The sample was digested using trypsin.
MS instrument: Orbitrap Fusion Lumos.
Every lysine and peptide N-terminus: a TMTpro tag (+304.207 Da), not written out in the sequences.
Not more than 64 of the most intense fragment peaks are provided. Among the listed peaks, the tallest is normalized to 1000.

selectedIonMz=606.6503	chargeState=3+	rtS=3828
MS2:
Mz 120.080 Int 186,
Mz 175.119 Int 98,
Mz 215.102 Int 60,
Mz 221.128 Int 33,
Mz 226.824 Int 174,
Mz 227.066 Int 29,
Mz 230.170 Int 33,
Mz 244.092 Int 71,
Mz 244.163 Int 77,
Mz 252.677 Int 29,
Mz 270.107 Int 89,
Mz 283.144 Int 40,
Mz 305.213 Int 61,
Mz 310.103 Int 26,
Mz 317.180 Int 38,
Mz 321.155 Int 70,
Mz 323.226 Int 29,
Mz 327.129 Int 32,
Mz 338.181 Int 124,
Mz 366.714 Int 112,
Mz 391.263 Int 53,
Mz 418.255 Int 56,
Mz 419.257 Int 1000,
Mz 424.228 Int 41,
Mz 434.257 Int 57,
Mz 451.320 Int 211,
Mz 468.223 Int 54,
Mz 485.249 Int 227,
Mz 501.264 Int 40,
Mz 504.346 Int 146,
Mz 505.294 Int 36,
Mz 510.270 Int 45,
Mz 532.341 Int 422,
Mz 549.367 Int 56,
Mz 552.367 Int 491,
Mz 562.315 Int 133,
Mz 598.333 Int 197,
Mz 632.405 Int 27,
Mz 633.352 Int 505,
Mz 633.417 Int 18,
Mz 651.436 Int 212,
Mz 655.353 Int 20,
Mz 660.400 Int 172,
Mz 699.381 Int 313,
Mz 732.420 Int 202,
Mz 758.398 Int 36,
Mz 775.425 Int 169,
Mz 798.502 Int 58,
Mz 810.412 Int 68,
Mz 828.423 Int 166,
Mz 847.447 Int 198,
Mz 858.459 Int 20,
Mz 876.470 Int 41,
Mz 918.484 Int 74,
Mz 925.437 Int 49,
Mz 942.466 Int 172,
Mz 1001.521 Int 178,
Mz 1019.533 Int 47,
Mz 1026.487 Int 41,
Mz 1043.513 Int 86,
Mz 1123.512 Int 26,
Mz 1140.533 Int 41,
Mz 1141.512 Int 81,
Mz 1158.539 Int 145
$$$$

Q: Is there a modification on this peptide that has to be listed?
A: No modification to report.

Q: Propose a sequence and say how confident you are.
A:
- NIQDTNETLFYR - very high

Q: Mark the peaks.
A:
120.08: Imm-F
175.12: y1
244.09: QD internal
305.21: tag ion
321.16: y2-NH3
338.18: y2
391.26: a1
419.26: b1
468.22: y3-NH3
485.25: y3
504.35: a2
532.34: b2
598.33: y4
632.41: a3
660.40: b3
699.38: y5
758.40: b4-NH3
775.43: b4
810.41: y6-H2O
828.42: y6
858.46: b5-H2O
876.47: b5
925.44: y7-NH3
942.47: y7
1026.49: y8-NH3
1043.51: y8
1140.53: y9-H2O
1141.51: y9-NH3
1158.54: y9

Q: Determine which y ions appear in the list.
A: y1, y2, y3, y4, y5, y6, y7, y8 and y9.

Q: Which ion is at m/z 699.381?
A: m/z: 699.381 | Ion: y5 | Description: the last 5 residues (TLFYR), charge 1+

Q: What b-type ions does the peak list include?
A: b1, b2, b3, b4 and b5.

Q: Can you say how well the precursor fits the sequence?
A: m/z calculated: 606.6499. Resulting error: +0.6 ppm.